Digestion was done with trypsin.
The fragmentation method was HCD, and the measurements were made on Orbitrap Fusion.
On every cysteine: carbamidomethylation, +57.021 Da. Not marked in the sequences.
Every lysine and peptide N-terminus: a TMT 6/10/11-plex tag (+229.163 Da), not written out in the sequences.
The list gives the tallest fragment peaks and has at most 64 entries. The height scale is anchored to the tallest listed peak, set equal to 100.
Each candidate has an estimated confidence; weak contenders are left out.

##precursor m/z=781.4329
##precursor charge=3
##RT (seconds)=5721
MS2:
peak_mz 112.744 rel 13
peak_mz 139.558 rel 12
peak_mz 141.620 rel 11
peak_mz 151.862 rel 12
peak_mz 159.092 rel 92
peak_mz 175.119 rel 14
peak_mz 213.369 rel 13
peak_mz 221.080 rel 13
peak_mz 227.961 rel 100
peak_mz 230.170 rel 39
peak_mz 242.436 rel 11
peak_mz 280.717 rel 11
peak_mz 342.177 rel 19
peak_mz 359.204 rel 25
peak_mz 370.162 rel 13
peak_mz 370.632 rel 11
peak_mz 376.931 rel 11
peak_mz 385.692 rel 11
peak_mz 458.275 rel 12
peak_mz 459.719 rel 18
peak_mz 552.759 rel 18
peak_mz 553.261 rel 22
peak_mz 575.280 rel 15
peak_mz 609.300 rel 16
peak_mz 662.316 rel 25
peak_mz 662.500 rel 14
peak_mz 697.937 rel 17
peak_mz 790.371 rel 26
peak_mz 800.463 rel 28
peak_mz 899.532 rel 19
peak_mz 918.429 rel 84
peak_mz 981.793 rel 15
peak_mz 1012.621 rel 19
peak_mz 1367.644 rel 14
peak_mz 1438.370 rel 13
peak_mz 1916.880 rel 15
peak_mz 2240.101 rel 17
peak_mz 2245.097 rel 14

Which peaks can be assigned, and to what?
175.119 y1+ +R | 359.204 y3+ +PS | 800.463 y8+ | 899.532 y9+ +V | 1012.621 y10+ +L | 575.280 b3+ +CNA | 662.316 b4+ +S | 790.371 b5+ +Q | 918.429 b6+ +Q | 342.177 y3-NH3+ | 159.092 immonium W | 230.170 tag ion

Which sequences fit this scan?
CNASQQWLLLVGISALPSR, near certain

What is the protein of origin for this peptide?
Clathrin heavy chain (Chc, P29742), residues 158 to 176.